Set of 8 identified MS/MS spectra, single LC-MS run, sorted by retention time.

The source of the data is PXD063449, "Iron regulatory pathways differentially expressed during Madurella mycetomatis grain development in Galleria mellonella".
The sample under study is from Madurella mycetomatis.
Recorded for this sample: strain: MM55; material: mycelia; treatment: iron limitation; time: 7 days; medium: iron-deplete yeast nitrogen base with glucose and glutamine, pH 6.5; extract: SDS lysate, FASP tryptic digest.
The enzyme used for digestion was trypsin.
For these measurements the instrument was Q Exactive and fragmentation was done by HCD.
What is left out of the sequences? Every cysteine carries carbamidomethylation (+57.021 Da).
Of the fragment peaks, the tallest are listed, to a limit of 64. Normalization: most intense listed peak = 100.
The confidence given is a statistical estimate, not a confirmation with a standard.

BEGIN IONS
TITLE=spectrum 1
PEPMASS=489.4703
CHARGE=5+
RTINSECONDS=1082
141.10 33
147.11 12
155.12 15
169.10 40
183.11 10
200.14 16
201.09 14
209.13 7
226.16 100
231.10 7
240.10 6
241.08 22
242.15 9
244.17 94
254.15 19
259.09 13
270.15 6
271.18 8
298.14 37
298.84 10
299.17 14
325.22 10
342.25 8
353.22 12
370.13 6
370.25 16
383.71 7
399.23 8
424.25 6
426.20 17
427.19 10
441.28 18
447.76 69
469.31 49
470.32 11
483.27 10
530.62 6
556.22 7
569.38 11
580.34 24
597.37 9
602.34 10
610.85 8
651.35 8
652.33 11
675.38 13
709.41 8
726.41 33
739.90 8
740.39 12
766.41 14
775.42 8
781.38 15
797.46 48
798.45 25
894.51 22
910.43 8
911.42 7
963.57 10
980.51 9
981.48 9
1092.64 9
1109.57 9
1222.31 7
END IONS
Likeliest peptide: KAAVAKPKPAEEEEAPAEQPKPK (high, 99%)
Peak identities:
| m/z | ion |
|---|---|
| 141.10 | int PA-CO |
| 147.11 | y1 |
| 169.10 | int PA |
| 183.11 | b2-NH3 |
| 200.14 | b2 |
| 201.09 | int AE |
| 226.16 | y2-H2O |
| 231.10 | int EE-CO |
| 241.08 | int EE-H2O |
| 242.15 | int AAV |
| 244.17 | y2 |
| 254.15 | b3-NH3 |
| 259.09 | int EE |
| 271.18 | b3 |
| 298.14 | int PAE |
| 298.84 | y8^3 |
| 342.25 | a4 |
| 353.22 | b4-NH3 |
| 370.25 | b4 |
| 399.23 | y7^2 |
| 424.25 | b5-NH3 |
| 426.20 | int PAEQ |
| 427.19 | int PAEE |
| 441.28 | b5 |
| 447.76 | y8^2 |
| 469.31 | y4 |
| 483.27 | y9^2 |
| 556.22 | int PAEEE |
| 569.38 | b6 |
| 580.34 | y5-NH3 |
| 597.37 | y5 |
| 602.34 | b12-NH3^2 |
| 610.85 | b12^2 |
| 651.35 | int PAEQPK |
| 652.33 | int PKPAEE |
| 675.38 | b13^2 |
| 726.41 | y6 |
| 739.90 | b14^2 |
| 766.41 | b22^3 |
| 775.42 | b15^2 |
| 797.46 | y7 |
| 894.51 | y8 |

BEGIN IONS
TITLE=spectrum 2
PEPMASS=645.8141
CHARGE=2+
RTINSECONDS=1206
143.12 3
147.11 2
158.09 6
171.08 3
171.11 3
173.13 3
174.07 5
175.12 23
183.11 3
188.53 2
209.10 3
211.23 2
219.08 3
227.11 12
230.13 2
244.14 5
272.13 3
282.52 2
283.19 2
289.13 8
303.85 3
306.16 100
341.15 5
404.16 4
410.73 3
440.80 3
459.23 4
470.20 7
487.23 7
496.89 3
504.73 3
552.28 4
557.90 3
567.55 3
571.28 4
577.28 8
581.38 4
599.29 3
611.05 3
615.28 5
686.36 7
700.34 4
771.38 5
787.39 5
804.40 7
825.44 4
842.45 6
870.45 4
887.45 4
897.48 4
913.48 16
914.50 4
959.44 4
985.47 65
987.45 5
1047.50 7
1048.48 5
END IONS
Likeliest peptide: SRNEQVGVDMR (high, 99%)
Peak identities:
| m/z | ion |
|---|---|
| 158.09 | y1-NH3 |
| 175.12 | y1 |
| 227.11 | b2-NH3 |
| 244.14 | b2 |
| 272.13 | int GVD |
| 289.13 | y2-NH3 |
| 306.16 | y2 |
| 341.15 | b3-NH3 |
| 404.16 | y3-NH3 |
| 459.23 | a4 |
| 470.20 | b4-NH3 |
| 487.23 | b4 |
| 577.28 | y5 |
| 615.28 | b5 |
| 771.38 | b7 |
| 787.39 | y7-NH3 |
| 804.40 | y7 |
| 842.45 | a8 |
| 870.45 | b8 |
| 985.47 | b9 |
| 1047.50 | y9 |

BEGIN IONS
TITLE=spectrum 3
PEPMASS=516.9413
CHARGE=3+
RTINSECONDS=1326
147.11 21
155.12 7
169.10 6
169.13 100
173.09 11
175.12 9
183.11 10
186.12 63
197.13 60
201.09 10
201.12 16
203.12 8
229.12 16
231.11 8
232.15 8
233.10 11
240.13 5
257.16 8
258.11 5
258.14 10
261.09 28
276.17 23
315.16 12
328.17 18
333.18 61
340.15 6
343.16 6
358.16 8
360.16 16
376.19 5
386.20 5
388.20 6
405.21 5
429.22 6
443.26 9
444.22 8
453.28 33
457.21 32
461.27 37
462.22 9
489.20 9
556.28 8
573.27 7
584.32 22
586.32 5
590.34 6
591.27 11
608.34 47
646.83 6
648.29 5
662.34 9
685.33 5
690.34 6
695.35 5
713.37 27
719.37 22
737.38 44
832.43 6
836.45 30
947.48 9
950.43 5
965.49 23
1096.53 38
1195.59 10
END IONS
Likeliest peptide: AGKPVMEVEFKGEK (high, 99%)
Peak identities:
| m/z | ion |
|---|---|
| 147.11 | y1 |
| 169.10 | b4-NH3^2 |
| 169.13 | int PV-CO |
| 186.12 | int GK |
| 197.13 | int PV |
| 201.12 | int EV-CO |
| 203.12 | int VM-CO |
| 229.12 | int EV |
| 231.11 | int VM |
| 233.10 | int ME-CO |
| 240.13 | b3-NH3 |
| 257.16 | b3 |
| 258.14 | y2-H2O |
| 261.09 | int ME |
| 276.17 | int FK |
| 315.16 | y3-H2O |
| 328.17 | int PVM |
| 333.18 | y3 |
| 340.15 | int EVE-H2O |
| 358.16 | int EVE |
| 360.16 | int VME |
| 376.19 | int VEF |
| 405.21 | int EFK |
| 443.26 | y4-H2O |
| 453.28 | b5 |
| 457.21 | int PVME |
| 461.27 | y4 |
| 489.20 | int MEVE |
| 556.28 | int PVMEV |
| 584.32 | b6 |
| 590.34 | y5-H2O |
| 608.34 | y5 |
| 646.83 | y11^2 |
| 685.33 | int PVMEVE |
| 695.35 | b7-H2O |
| 713.37 | b7 |
| 719.37 | y6-H2O |
| 737.38 | y6 |
| 836.45 | y7 |
| 947.48 | y8-H2O |
| 965.49 | y8 |
| 1096.53 | y9 |
| 1195.59 | y10 |

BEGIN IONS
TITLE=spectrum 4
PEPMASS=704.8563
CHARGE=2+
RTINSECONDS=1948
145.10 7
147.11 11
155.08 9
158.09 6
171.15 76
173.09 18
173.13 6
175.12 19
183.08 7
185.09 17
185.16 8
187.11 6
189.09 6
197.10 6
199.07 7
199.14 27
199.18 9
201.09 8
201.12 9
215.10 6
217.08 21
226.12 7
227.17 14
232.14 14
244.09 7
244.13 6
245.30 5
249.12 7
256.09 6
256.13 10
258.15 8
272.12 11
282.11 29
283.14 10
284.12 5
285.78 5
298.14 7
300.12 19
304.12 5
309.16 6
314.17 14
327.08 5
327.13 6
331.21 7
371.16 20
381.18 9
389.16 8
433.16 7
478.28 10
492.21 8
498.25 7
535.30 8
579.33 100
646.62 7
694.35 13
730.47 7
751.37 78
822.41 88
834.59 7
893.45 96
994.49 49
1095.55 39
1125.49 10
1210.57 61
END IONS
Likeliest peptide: VVDTTAAGDTFVGR (high, 99%)
Peak identities:
| m/z | ion |
|---|---|
| 145.10 | int TA-CO |
| 155.08 | int TA-H2O |
| 158.09 | y1-NH3 |
| 171.15 | a2 |
| 173.09 | int TA |
| 175.12 | y1 |
| 187.11 | int VD-CO |
| 189.09 | int DT-CO |
| 199.07 | int DT-H2O |
| 199.14 | b2 |
| 215.10 | int VD |
| 217.08 | int DT |
| 226.12 | int TAA-H2O |
| 232.14 | y2 |
| 244.09 | int AGD |
| 244.13 | int TAA |
| 249.12 | int TF |
| 314.17 | b3 |
| 331.21 | y3 |
| 389.16 | int DTTA |
| 478.28 | y4 |
| 498.25 | b5-H2O |
| 579.33 | y5 |
| 694.35 | y6 |
| 751.37 | y7 |
| 822.41 | y8 |
| 893.45 | y9 |
| 994.49 | y10 |
| 1095.55 | y11 |
| 1210.57 | y12 |

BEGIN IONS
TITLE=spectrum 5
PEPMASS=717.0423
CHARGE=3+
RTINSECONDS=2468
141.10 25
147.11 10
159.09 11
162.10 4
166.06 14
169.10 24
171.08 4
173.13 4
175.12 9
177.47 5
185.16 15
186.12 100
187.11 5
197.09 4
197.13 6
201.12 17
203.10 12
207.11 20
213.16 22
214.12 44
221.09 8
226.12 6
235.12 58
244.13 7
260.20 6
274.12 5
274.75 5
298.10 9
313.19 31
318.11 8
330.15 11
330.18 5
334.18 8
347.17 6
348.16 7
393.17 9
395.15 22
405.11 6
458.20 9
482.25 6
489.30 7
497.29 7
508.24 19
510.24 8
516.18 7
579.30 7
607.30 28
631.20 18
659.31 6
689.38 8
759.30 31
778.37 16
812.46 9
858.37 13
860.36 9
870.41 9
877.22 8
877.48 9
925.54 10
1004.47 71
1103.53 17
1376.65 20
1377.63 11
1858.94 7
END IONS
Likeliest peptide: NVVIIPHCLVPECEDKVK (fairly high, 90%)
Peak identities:
| m/z | ion |
|---|---|
| 147.11 | y1 |
| 186.12 | a2 |
| 197.09 | b2-NH3 |
| 214.12 | b2 |
| 313.19 | b3 |
| 395.15 | int PHC |
| 405.11 | int CED |
| 489.30 | y4 |
| 508.24 | int IPHC |
| 516.18 | int PECE |
| 607.30 | int PHCLV |
| 631.20 | int PECED |
| 759.30 | int PECEDK |
| 778.37 | y6 |
| 1004.47 | y8 |
| 1103.53 | y9 |
| 1376.65 | y11 |

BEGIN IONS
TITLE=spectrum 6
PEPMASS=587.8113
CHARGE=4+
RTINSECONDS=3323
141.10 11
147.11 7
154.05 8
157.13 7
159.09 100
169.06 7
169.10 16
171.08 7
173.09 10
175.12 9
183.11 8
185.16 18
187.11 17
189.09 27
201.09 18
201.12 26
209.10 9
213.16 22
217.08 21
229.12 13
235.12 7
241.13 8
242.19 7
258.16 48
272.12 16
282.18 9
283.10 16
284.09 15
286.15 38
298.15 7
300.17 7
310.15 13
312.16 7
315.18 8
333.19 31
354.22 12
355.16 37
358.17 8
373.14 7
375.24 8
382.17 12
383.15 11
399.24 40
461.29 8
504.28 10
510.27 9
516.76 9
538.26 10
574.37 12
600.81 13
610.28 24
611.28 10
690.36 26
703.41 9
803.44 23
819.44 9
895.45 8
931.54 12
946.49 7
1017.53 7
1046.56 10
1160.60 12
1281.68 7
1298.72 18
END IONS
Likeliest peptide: QGDVLDLTAHPALANEELKWK (fairly high, 90%)
Peak identities:
| m/z | ion |
|---|---|
| 147.11 | y1 |
| 159.09 | imm(W) |
| 169.06 | b2-NH3 |
| 272.12 | int GDV |
| 282.18 | int PAL |
| 283.10 | b3-H2O |
| 284.09 | b3-NH3 |
| 310.15 | int TAH |
| 315.18 | y2-H2O |
| 333.19 | y2 |
| 373.14 | int NEE |
| 382.17 | b4-H2O |
| 383.15 | b4-NH3 |
| 461.29 | y3 |
| 516.76 | b10-H2O^2 |
| 574.37 | y4 |
| 600.81 | b12-H2O^2 |
| 610.28 | b6-H2O |
| 611.28 | b6-NH3 |
| 703.41 | y5 |
| 895.45 | b9-H2O |
| 946.49 | y7 |
| 1017.53 | y8 |
| 1281.68 | y11-NH3 |
| 1298.72 | y11 |

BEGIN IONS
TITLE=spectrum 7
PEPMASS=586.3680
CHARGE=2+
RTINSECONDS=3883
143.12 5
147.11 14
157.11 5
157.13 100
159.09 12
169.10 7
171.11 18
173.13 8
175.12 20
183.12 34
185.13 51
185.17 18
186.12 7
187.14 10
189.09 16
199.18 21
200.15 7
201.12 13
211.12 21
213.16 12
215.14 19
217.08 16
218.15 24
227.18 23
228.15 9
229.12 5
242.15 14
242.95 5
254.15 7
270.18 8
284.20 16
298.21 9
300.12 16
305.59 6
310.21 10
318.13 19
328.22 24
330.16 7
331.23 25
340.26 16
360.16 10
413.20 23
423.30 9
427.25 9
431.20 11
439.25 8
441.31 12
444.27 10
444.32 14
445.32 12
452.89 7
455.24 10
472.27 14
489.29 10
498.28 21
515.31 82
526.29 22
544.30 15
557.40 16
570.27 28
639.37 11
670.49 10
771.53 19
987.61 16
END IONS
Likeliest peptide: ALSETILLLAK (high, 99%)
Peak identities:
| m/z | ion |
|---|---|
| 147.11 | y1 |
| 157.13 | a2 |
| 185.13 | b2 |
| 201.12 | y2-NH3 |
| 218.15 | y2 |
| 254.15 | b3-H2O |
| 298.21 | int LLA |
| 300.12 | int SET-H2O |
| 310.21 | int TIL-H2O |
| 318.13 | int SET |
| 328.22 | int TIL |
| 330.16 | int LSE |
| 331.23 | y3 |
| 340.26 | int ILL |
| 441.31 | int TILL |
| 444.32 | y4 |
| 557.40 | y5 |
| 670.49 | y6 |
| 771.53 | y7 |
| 987.61 | y9 |

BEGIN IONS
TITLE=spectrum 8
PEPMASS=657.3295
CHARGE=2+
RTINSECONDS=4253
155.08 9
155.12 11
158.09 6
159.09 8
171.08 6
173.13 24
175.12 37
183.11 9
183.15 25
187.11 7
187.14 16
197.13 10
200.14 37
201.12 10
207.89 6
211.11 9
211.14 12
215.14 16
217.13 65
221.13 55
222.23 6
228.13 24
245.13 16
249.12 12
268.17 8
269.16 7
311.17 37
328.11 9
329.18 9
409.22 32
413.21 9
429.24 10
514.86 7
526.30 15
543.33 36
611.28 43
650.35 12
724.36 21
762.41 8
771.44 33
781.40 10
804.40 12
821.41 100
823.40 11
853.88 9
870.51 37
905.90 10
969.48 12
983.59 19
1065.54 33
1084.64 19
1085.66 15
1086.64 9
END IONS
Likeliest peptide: TFPFPISDSFR (high, 99%)
Peak identities:
| m/z | ion |
|---|---|
| 158.09 | y1-NH3 |
| 175.12 | y1 |
| 221.13 | a2 |
| 249.12 | b2 |
| 409.22 | y3 |
| 611.28 | y5 |
| 724.36 | y6 |
| 804.40 | y7-NH3 |
| 821.41 | y7 |
| 1065.54 | y9 |